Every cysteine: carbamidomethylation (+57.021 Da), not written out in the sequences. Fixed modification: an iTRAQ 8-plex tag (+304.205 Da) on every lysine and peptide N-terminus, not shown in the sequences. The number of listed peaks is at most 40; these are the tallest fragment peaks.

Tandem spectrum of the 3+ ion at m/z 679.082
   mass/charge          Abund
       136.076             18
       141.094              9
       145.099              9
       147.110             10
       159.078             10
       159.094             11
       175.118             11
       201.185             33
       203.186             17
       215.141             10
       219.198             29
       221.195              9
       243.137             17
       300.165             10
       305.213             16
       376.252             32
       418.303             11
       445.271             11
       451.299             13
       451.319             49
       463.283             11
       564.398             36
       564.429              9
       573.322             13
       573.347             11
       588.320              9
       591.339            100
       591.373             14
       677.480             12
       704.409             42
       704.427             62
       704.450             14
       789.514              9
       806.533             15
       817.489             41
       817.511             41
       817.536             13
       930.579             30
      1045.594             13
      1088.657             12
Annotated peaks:
- 451.319: y1
- 564.398: y2
- 677.480: y3
- 806.533: y4
- 376.252: b1
- 463.283: b2
- 591.339: b3
- 704.427: b4
- 817.511: b5
- 789.514: y4-NH3
- 451.299: y5-H2O++
- 1088.657: y7-NH3
- 445.271: b2-H2O
- 215.141: int. IE-CO
- 243.137: int. IE
- 305.213: intact tag
Proposed peptides:
1) ASQLLLN[Deamidated]AIEILK 0.60
2) ASQLLLNAIEILK selected as M+1 0.30
The extra dalton could be deamidation or an isotope peak.
Precursor neutral mass: 2034.224 Da

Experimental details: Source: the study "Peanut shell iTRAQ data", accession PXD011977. Origin (species): Arachis hypogaea. Digested with trypsin. Run on TripleTOF 5600.